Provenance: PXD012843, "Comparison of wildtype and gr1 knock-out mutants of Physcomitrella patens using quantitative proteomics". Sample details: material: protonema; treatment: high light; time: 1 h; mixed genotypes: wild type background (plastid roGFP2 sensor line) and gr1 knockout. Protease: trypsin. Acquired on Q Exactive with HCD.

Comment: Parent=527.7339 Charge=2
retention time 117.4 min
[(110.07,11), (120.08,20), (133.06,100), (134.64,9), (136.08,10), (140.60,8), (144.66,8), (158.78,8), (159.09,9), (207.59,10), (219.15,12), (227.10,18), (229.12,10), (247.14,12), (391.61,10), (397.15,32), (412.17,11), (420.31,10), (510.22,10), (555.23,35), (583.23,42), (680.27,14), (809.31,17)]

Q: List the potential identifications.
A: DSHGWPELN
Est. probability: 0.99
Alternatives: none found

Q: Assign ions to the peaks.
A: 110.07 [immonium H], 133.06 [y1], 159.09 [immonium W], 227.10 [int(PE)], 229.12 [y2-NH3], 397.15 [b4], 555.23 [a5], 583.23 [b5]

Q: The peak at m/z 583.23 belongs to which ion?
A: At m/z 583.23 the ion is b5, which denotes the first 5 residues (DSHGW), charge 1+.

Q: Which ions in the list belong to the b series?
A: b4 and b5.